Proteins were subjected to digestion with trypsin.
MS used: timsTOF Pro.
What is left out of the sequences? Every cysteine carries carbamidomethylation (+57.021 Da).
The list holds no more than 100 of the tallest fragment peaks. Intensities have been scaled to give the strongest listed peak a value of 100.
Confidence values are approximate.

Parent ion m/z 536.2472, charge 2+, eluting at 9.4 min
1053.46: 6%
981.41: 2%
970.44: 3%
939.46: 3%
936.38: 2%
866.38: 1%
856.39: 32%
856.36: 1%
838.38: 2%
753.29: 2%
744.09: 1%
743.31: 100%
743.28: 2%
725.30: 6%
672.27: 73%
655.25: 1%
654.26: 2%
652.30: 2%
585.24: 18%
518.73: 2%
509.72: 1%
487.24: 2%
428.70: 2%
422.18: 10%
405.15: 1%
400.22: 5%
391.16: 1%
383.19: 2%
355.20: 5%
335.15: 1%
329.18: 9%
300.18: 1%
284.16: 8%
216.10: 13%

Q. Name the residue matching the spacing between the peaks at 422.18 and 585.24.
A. Here the gap is 163.06, a match for tyrosine (Y) with its residue mass of 163.06.

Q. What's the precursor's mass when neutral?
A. The m/z less the proton mass (1.00728), all multiplied by 2, is 1070.480 Da.

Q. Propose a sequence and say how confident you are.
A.
#1 TNIASYSCR: 0.99

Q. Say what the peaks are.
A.
216.10: b(2)
329.18: b(3)
335.15: y(2)
383.19: b(4)-NH3
400.22: b(4)
405.15: y(3)-NH3
422.18: y(3)
428.70: y(7)(2+)
487.24: b(5)
585.24: y(4)
654.26: y(5)-H2O
655.25: y(5)-NH3
672.27: y(5)
725.30: y(6)-H2O
743.31: y(6)
838.38: y(7)-H2O
856.39: y(7)
970.44: y(8)

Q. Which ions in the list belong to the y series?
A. y2, y3, y4, y5, y6, y7 and y8.